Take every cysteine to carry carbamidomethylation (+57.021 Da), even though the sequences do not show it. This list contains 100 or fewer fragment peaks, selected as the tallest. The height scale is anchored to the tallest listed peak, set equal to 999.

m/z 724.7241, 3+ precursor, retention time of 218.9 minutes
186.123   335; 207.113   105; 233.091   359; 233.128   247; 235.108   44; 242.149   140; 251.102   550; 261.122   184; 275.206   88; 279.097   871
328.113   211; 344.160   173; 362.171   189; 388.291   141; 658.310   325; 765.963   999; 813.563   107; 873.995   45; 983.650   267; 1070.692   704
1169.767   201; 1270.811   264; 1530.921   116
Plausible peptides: {"YDFSEPYTVSGIQALILKK": "99%"}
Modifications: none
Intensity explained: 82%
Bonds covered: 10 of 18
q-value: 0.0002
Residues whose order the peaks leave open: Y1-D2, S4-E5, P6-Y7, G11-I12, Q13-I16
What each peak is: internal FS-CO at 207.113, internal PY-CO at 233.128, internal FS at 235.108, internal IQ at 242.149, a2 at 251.102, internal PY at 261.122, y2 at 275.206, b2 at 279.097, internal PYT-H2O at 344.160, internal PYT at 362.171, y3 at 388.291, y14²⁺ at 765.963, y7 at 813.563, y16²⁺ at 873.995, y9 at 983.650, y10 at 1070.692, y11 at 1169.767, y12 at 1270.811, y14 at 1530.921

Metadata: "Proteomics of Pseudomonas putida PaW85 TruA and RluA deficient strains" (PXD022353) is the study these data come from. In terms of species, the sample is from Pseudomonas putida KT2440. Experimental condition: strain: PaW85 (KT2440 isogenic); material: whole cells; genotype: truA deletion; medium: M9 glucose + casamino acids; time: mid-log phase. Peptides were generated by digestion with trypsin. The experiment used LTQ Orbitrap XL as its mass spectrometer.